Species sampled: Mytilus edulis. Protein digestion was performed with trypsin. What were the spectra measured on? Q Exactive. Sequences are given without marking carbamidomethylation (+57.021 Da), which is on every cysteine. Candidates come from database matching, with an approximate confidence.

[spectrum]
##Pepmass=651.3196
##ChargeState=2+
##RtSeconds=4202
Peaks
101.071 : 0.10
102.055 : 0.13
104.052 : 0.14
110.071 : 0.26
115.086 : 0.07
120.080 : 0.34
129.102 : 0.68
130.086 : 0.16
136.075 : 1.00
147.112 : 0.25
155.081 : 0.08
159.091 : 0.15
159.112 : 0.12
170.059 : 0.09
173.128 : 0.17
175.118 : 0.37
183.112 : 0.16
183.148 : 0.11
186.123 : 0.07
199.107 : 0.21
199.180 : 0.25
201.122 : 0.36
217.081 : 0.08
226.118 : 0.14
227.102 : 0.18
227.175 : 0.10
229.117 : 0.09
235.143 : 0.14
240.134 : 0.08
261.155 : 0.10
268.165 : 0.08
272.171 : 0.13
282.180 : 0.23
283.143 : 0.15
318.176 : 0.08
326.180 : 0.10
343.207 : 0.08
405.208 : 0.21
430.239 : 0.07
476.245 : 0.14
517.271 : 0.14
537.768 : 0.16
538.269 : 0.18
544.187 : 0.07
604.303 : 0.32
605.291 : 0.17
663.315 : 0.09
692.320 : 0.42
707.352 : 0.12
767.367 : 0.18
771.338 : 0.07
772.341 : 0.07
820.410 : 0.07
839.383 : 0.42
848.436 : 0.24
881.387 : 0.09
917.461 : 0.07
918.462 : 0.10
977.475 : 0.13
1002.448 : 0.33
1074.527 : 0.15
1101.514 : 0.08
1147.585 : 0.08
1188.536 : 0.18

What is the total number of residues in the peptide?
12 residues.

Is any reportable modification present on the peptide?
No modification to report.

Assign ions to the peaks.
136.08 (Y immonium) | 129.10 (y1-H2O) | 839.38 (y8) | 692.32 (y7) | 201.12 (b2) | 120.08 (F immonium) | 1002.45 (y9) | 147.11 (y1) | 282.18 (b3-H2O) | 405.21 (y4) | 1188.54 (y11) | 173.13 (a2) | 605.29 (y6) | 183.11 (b2-H2O) | 130.09 (y1-NH3) | 476.25 (y5) | 102.06 (E immonium) | 261.16 (y2) | 318.18 (y3) | 217.08 (int SE) | 1101.51 (y10)

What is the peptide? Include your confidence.
ISVYFSEASGNK, 99%